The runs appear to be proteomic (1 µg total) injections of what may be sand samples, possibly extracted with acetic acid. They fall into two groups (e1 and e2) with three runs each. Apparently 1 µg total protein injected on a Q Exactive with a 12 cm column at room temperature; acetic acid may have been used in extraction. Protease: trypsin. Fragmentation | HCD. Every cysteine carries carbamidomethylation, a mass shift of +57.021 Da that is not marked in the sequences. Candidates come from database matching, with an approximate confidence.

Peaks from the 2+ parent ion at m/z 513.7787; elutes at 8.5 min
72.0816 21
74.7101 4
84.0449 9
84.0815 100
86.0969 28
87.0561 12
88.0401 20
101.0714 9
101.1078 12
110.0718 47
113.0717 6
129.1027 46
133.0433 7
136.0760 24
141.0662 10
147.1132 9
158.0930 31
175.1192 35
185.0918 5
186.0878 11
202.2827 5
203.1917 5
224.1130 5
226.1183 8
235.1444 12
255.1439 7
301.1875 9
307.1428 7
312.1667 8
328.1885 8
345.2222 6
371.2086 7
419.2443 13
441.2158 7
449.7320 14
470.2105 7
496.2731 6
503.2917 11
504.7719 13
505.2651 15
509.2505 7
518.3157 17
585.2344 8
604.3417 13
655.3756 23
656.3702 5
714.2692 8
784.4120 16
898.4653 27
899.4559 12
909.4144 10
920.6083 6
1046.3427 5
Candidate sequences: {"KNEHVMIR": "very high"}
Elemental formula: C43H75N15O12S; Precursor mass error: -1.2 ppm; Stretches of unproven order: M6-I7
Interpreted peaks:
imm(K-NH3): 84.0815
imm(H): 110.0718
y1: 175.1192
y1-NH3: 158.0930
imm(L/I): 86.0969
y7: 898.4653
y5: 655.3756
imm(V): 72.0816
y4: 518.3157
y6: 784.4120
parent-NH3²⁺: 505.2651
y7²⁺: 449.7320
parent-H2O²⁺: 504.7719
y3: 419.2443
a1: 101.1078
imm(N): 87.0561
imm(E-H2O): 84.0449
y5²⁺: 328.1885
b2-NH3: 226.1183
b4: 509.2505
y7-NH3²⁺: 441.2158